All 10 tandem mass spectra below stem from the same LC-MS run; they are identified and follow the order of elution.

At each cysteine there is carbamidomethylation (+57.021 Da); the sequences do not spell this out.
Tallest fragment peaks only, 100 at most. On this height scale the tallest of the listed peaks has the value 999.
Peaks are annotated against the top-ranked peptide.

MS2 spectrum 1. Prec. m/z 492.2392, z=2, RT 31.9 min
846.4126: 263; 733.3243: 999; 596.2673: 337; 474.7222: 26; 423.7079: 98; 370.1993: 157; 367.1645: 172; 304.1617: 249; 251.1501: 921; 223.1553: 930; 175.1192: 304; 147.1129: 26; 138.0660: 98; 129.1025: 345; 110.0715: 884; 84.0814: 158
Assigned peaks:
175.12	y1 +R
304.16	y2 +E
596.27	y4 +YE
733.32	y5 +H
367.16	y5++
846.41	y6 +L
423.71	y6++
251.15	b2 +HL
370.20	b3-H2O
223.16	a2
110.07	immonium H
Candidate: HLHYEER (0.99)
Theoretical neutral mass: 982.4621 Da
Intensity explained: 89%
Cleavages seen: 5 of 6
Species: Pseudomonas putida

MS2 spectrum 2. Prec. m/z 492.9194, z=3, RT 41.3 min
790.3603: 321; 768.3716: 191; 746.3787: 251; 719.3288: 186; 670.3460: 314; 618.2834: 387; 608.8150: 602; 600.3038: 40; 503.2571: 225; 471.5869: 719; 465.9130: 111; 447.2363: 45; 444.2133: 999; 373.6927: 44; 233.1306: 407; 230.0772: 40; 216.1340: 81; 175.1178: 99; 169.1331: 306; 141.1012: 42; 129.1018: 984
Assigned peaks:
175.12	y1 +R
503.26	y4 +AQE
618.28	y5 +D
746.38	y6 +K
373.69	y6++
608.82	y10++
600.30	y10-NH3++
233.13	a2
471.59	prec-CH4SO+++
Candidate: M(+15.99)INDIKKDAQER (0.90)
Theoretical neutral mass: 1475.7402 Da
Intensity explained: 43%
Cleavages seen: 5 of 11
Species: Pseudomonas putida

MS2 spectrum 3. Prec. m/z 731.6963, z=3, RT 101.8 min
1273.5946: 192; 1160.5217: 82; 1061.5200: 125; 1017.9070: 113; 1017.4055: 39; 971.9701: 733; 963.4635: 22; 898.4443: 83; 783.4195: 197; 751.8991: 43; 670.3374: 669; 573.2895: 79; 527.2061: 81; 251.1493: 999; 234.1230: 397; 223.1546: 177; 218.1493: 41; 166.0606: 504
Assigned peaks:
218.15	y2 +AK
573.29	y5 +PEE
670.34	y6 +P
783.42	y7 +L
898.44	y8 +D
1061.52	y9 +Y
971.97	y18++
251.15	b2 +IH
963.46	y18-NH3++
223.15	a2
527.21	int PGDAAD
Candidate: IHPGDAADKNLYDLPPEEAK (0.90)
Theoretical neutral mass: 2192.0750 Da
Intensity explained: 70%
Cleavages seen: 7 of 19
Species: Pseudomonas putida

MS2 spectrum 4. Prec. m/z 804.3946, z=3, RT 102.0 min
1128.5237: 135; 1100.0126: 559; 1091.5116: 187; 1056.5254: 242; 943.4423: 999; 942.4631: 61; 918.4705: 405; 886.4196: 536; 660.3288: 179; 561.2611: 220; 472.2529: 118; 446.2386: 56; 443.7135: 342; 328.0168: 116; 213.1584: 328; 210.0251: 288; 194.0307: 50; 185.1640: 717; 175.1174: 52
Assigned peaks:
175.12	y1 +R
446.24	y4 +EAA
561.26	y5 +D
660.33	y6 +V
886.42	y8 +PE
443.71	y8++
943.44	y9 +G
1128.52	y11 +GQ
942.46	y18++
1100.01	y21++ +EAD
213.16	b2 +LV
1056.53	b10
1091.51	y21-NH3++
185.16	a2
Candidate: LVEADGRVTDINGQGPEVDEAAR (0.90)
Theoretical neutral mass: 2410.1724 Da
Intensity explained: 83%
Cleavages seen: 10 of 22
Species: Pseudomonas putida

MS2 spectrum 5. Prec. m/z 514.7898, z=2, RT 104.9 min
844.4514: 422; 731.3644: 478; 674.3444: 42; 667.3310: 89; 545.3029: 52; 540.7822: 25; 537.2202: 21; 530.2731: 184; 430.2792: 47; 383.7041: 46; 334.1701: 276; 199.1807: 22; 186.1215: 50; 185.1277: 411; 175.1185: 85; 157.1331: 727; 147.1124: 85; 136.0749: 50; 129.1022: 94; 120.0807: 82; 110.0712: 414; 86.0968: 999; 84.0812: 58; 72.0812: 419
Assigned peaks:
175.12	y1 +R
430.28	y4 +AAL
545.30	y5 +D
674.34	y6 +E
731.36	y7 +G
844.45	y8 +L
185.13	b2 +AI
157.13	a2
86.10	immonium L/I
Candidate: AILGEDAALR (0.99)
Theoretical neutral mass: 1027.5662 Da
Intensity explained: 63%
Cleavages seen: 6 of 9
Species: Pseudomonas putida

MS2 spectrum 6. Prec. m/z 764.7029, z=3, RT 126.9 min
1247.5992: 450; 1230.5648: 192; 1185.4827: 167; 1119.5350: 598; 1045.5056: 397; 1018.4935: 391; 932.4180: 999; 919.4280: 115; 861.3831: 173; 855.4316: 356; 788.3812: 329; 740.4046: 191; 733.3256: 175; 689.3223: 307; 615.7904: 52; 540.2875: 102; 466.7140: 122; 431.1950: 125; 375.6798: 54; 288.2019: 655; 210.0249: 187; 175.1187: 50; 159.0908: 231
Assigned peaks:
175.12	y1 +R
288.20	y2 +L
540.29	y4 +HD
740.40	y6 +SL
855.43	y7 +D
1018.49	y8 +Y
1119.54	y9 +T
1247.60	y10 +Q
733.33	b6
861.38	b7 +Q
431.20	b7++
932.42	b8 +A
466.71	b8++
1045.51	b9 +I
1230.56	y10-NH3
615.79	y10-NH3++
Candidate: FREANDQAIQTYDSLHDLR (0.99)
Theoretical neutral mass: 2291.0931 Da
Intensity explained: 78%
Cleavages seen: 11 of 18
Species: Pseudomonas putida

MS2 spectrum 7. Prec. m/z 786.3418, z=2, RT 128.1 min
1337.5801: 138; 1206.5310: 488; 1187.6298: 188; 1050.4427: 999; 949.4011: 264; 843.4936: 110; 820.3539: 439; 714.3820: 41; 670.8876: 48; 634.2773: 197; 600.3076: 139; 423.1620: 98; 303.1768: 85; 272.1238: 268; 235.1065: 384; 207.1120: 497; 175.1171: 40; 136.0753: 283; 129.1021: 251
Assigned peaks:
175.12	y1 +R
303.18	y2 +Q
634.28	y5 +SDE
820.35	y6 +W
949.40	y7 +E
1050.44	y8 +T
1206.53	y10 +GV
1337.58	y11 +M
235.11	b2 +AY
423.16	b4 +MG
207.11	a2
136.08	immonium Y
Candidate: AYMGVTEWSDEQR (0.99)
Theoretical neutral mass: 1570.6722 Da
Intensity explained: 79%
Cleavages seen: 9 of 12
Species: Pseudomonas putida

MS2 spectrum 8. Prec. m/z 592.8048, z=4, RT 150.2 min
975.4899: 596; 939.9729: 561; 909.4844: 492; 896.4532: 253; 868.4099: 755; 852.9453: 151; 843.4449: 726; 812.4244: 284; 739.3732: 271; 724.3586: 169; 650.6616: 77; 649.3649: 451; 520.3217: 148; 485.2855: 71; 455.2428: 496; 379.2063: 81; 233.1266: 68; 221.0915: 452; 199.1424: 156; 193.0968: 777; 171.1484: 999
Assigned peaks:
485.29	y4
843.44	y7 +PFN
852.95	y14++
896.45	y15++ +S
939.97	y16++ +S
975.49	y17++ +A
650.66	y17+++
199.14	b2 +VV
171.15	a2
193.10	int GY-CO
221.09	int GY
Candidate: VVGYASSSLFDRKDPFNPVNR (0.90)
Theoretical neutral mass: 2367.1971 Da
Intensity explained: 60%
Cleavages seen: 7 of 20
Species: Pseudomonas putida

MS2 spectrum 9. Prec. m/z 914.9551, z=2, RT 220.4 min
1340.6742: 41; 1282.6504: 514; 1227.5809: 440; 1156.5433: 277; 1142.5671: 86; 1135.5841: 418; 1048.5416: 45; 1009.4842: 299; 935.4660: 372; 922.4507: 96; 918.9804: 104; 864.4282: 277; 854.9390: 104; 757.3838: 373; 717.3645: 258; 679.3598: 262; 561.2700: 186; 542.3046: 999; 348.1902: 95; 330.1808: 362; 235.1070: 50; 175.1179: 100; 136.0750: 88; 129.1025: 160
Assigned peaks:
175.12	y1 +R
561.27	y5
717.36	y7 +GV
864.43	y8 +F
935.47	y9 +A
1048.54	y10 +L
1135.58	y11 +S
1282.65	y12 +F
330.18	int LFS-H2O
348.19	int LFS
Candidate: MSNTLFSLAFGVGSQNR (0.99)
Theoretical neutral mass: 1827.8938 Da
Intensity explained: 44%
Cleavages seen: 8 of 16
Species: Pseudomonas putida

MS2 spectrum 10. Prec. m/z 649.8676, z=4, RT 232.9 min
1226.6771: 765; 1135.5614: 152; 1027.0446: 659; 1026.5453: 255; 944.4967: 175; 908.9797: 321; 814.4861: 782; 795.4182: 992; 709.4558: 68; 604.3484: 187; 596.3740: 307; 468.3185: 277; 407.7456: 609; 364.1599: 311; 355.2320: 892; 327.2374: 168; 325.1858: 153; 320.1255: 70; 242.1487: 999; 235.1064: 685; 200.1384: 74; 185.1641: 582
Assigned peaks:
604.35	y5
814.49	y7 +PI
407.75	y7++
1226.68	y11
795.42	y14++ +PEH
908.98	y16++ +NL
944.50	y17++ +A
242.15	b3 +AGL
355.23	b4 +L
468.32	b5 +I
596.37	b6 +Q
709.46	b7 +L
327.24	a4
325.19	int NLP
364.16	int PEH
Candidate: AGLLIQLANLPEHPESVPINMLVK (0.90)
Theoretical neutral mass: 2595.4458 Da
Intensity explained: 74%
Cleavages seen: 10 of 23
Species: Pseudomonas putida

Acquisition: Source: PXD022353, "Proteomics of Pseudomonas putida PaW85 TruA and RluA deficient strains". In terms of species, the sample is from Pseudomonas putida KT2440. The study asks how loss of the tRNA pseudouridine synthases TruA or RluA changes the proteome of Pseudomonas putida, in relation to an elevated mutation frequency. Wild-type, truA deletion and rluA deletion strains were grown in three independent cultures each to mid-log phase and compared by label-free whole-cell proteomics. Sample conditions: strain: PaW85 (KT2440 isogenic); material: whole cells; genotype: rluA deletion; medium: M9 glucose + casamino acids; time: mid-log phase. Proteins were cut into peptides with trypsin. Spectra were acquired on LTQ Orbitrap XL.